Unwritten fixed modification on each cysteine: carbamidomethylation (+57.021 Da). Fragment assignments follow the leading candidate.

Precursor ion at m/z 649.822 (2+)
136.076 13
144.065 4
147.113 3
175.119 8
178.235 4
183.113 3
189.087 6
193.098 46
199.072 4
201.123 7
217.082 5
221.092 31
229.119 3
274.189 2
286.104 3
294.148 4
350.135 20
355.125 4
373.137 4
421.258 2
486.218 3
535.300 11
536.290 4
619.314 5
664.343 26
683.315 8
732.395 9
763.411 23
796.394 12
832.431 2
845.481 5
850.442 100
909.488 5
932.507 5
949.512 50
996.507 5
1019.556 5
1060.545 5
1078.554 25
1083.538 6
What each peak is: 136.08 = immonium Y, 175.12 = y1, 193.10 = a2, 201.12 = internal EV-28, 221.09 = b2, 229.12 = internal EV, 274.19 = y2, 350.14 = b3, 421.26 = y3, 535.30 = y4, 664.34 = y5, 763.41 = y6, 832.43 = y7-18, 850.44 = y7, 949.51 = y8, 1060.55 = y9-18, 1078.55 = y9
Proposed peptides: {"GYEVSVENFVR": 0.99}
Elemental formula: C58H87N15O19
Calculated mass: 1297.6303 Da
Share of listed intensity explained: 76%
Bonds covered: 9 of 10
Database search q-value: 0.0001
Measured neutral mass: 1297.629 Da
Stretches of unproven order: G1-Y2

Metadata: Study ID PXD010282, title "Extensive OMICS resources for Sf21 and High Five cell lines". Species in the dataset: Spodoptera frugiperda and Trichoplusia ni. Recorded for this sample: strain: High Five; material: cells; extract: tryptic peptides, high pH reversed-phase prefractionated; method: MaxQuant Andromeda peak list, HCD FTMS. Proteolytic enzyme: trypsin. These are deconvoluted peaks, so an ion of higher charge, the precursor included, can appear at its 1+ m/z.